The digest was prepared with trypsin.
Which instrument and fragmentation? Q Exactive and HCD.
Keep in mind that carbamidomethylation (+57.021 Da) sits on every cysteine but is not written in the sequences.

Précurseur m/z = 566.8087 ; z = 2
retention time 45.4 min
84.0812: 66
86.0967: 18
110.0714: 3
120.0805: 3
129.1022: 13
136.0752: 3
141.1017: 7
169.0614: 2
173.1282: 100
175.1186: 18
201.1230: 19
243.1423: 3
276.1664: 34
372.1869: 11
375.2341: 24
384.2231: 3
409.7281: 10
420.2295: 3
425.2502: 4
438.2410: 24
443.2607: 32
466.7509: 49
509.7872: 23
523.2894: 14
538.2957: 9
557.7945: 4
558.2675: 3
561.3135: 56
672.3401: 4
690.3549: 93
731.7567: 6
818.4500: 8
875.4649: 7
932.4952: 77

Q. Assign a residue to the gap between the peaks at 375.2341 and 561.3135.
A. The difference is 186.0794, which corresponds to tryptophan (W), residue mass 186.0793.

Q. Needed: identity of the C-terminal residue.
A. R, that is, arginine.

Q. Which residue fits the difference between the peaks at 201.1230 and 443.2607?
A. The gap amounts to 242.1377; the matching residue is lysine (K) with a diglycine remnant of ubiquitin at residue mass 242.1379.

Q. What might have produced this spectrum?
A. SLK[GG]EWVTR
How sure: 0.99

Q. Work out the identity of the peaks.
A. 175.1186 [y1 +R], 276.1664 [y2 +T], 375.2341 [y3 +V], 561.3135 [y4 +W], 690.3549 [y5 +E], 932.4952 [y6 +K[GG]], 466.7509 [y6(2+)], 523.2894 [y7(2+) +L], 201.1230 [b2 +SL], 443.2607 [b3 +K[GG]], 672.3401 [y5-H2O], 425.2502 [b3-H2O], 173.1282 [a2], 372.1869 [internal K[GG]E], 558.2675 [internal K[GG]EW], 86.0967 [imm(L/I)]

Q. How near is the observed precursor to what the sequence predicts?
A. The computed m/z is 566.8091; the error is therefore -0.7 ppm.

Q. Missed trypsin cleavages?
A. No.

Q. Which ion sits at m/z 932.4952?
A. m/z 932.4952 is assigned as y6, that is, the last 6 residues (KEWVTR), charge 1+.

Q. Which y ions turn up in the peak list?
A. y1, y2, y3, y4, y5, y6 and y7.